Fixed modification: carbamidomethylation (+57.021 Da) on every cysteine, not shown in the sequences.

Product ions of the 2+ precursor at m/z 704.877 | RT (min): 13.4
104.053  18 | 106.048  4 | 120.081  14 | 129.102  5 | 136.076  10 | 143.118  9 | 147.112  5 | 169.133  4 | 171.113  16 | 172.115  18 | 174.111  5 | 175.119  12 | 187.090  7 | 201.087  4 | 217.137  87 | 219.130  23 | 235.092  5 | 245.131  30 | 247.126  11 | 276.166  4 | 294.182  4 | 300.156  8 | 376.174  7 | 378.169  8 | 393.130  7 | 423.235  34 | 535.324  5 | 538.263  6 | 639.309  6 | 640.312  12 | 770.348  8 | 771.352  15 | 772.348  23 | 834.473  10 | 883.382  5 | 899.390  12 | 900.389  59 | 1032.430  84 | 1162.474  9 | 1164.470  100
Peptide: VAEFQEAVQLFK
Match confidence: fairly high
Cleavages seen: 6 of 11; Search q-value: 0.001; Order taken from the database: V1-A2, F4-Q5, E6-V8, Q9-L10
Fragment assignments:
120.081 → F immonium
129.102 → y1-H2O
143.118 → a2
147.112 → y1
171.113 → b2
294.182 → y2
300.156 → b3
535.324 → y4
834.473 → y7

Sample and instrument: Sample conditions: material: cells. The digest was prepared with trypsin. Mass spectrometer: Orbitrap Fusion Lumos.